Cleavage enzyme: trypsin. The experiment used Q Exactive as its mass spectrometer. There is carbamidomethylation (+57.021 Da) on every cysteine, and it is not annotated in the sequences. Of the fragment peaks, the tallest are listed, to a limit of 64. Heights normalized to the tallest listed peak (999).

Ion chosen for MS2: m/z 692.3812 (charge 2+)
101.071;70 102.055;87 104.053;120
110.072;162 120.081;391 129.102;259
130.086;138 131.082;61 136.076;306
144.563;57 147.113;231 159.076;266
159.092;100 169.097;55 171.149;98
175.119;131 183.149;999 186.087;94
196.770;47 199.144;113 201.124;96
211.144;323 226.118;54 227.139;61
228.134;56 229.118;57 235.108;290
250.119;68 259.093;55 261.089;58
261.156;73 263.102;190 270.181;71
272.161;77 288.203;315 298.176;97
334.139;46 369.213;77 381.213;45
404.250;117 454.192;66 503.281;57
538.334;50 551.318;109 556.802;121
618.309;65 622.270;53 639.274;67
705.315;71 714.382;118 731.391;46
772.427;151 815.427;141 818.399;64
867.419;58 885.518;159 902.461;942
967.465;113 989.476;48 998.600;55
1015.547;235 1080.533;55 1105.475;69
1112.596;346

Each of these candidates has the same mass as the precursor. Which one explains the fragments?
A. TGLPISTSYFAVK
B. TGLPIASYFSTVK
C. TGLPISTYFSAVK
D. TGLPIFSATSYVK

The peptide is TGLPISTYFSAVK (C).

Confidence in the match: 99%
Peak identities:
147.11	y1
404.25	y4
551.32	y5
714.38	y6
815.43	y7
902.46	y8
1015.55	y9
1112.60	y10
556.80	y10²⁺
159.08	b2
272.16	b3
369.21	b4
129.10	y1-H2O
130.09	y1-NH3
131.08	a2
298.18	internal PIS
120.08	Imm-F
136.08	Imm-Y